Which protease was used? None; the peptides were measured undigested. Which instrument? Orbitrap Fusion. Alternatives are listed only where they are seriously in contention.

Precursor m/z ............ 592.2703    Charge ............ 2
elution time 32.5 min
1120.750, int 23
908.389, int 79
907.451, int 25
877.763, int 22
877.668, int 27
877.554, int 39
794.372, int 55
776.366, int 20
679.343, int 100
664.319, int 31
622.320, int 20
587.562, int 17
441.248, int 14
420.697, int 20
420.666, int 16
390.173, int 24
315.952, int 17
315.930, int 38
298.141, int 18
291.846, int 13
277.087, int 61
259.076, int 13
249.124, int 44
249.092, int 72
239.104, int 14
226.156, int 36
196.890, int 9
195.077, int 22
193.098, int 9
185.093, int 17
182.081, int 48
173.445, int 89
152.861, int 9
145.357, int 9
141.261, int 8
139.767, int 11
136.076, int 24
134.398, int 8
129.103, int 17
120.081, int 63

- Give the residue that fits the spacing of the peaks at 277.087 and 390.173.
  It works out to 113.086, which fits leucine or isoleucine (L/I) (residue mass 113.084).

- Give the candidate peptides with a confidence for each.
  #1 M[Oxidation]ELDGPKGTGY [near certain, 99%]

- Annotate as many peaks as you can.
  136.076 is immonium Y | 182.081 is y1 | 239.104 is y2 | 249.092 is a2 | 259.076 is b2-H2O | 277.087 is b2 | 390.173 is b3 | 441.248 is internal PKGTG | 622.320 is y6 | 679.343 is y7 | 776.366 is y8-H2O | 794.372 is y8 | 907.451 is y9

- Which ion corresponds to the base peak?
  That peak, m/z 679.343, is y7: the last 7 residues (GPKGTGY), charge 1+.

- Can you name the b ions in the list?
  b2 and b3.